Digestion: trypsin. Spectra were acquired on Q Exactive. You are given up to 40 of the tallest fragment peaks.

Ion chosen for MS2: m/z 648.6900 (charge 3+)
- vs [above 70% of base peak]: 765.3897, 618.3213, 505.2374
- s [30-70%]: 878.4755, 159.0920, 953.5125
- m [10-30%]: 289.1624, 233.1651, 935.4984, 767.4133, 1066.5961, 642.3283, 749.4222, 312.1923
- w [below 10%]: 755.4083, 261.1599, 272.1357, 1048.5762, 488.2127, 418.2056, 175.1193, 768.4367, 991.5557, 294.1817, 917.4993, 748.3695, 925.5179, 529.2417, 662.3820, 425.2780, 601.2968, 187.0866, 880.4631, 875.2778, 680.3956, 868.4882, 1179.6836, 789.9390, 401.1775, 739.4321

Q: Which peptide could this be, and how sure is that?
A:
#1 LPTLPASSWILFISENR | 0.99

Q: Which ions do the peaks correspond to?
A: 159.09 = Imm-W, 175.12 = y1, 233.17 = int LF-CO, 261.16 = int LF, 272.14 = y2-NH3, 289.16 = y2, 294.18 = b3-H2O, 312.19 = b3, 401.18 = y3-NH3, 418.21 = y3, 425.28 = b4, 488.21 = y4-NH3, 505.24 = y4, 529.24 = int PASSW, 601.30 = y5-NH3, 618.32 = y5, 642.33 = int PASSWI, 662.38 = b7-H2O, 680.40 = b7, 748.37 = y6-NH3, 749.42 = b8-H2O, 765.39 = y6, 878.48 = y7, 925.52 = a9, 935.50 = b9-H2O, 953.51 = b9, 991.56 = y8, 1048.58 = b10-H2O, 1066.60 = b10, 1179.68 = b11

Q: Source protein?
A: HMG box domain-containing protein (FUG_LOCUS257677, A0A4E9DUW8, Gibberella zeae), residues 201 to 217.

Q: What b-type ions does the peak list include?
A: b3, b4, b7, b9, b10 and b11.